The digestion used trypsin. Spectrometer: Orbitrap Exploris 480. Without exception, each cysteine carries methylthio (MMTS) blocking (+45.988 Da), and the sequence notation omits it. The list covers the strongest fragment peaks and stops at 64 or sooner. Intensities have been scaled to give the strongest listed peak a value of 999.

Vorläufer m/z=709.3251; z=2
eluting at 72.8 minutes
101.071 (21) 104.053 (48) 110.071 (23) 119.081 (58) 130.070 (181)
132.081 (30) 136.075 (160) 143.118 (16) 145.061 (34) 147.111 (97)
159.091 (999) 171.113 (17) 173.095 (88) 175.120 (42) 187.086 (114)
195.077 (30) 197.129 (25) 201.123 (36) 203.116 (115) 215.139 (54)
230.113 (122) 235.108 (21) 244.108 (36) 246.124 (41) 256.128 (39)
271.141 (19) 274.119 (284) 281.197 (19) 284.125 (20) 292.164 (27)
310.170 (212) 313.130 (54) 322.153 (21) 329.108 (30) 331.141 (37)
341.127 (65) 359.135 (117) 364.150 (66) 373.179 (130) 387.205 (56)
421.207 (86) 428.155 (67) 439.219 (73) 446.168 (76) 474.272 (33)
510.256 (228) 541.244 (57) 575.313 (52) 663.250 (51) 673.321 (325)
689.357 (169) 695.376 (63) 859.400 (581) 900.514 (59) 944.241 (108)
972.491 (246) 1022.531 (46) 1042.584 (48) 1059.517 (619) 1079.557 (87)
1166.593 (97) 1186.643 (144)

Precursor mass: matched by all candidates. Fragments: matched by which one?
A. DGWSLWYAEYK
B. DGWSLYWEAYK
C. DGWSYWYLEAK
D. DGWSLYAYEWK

Candidate A.

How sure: 99%
Ion assignments: 136.075 = imm. Y; 145.061 = a2; 147.111 = y1; 159.091 = imm. W; 201.123 = int SL; 235.108 = int YA; 244.108 = int GW; 246.124 = int WS-CO; 274.119 = int WS; 292.164 = y2-H2O; 331.141 = a3; 341.127 = b3-H2O; 359.135 = b3; 364.150 = int YAE; 387.205 = int WSL; 421.207 = y3-H2O; 428.155 = b4-H2O; 439.219 = y3; 446.168 = b4; 510.256 = y4; 541.244 = b5-H2O; 673.321 = y5; 859.400 = y6; 972.491 = y7; 1059.517 = y8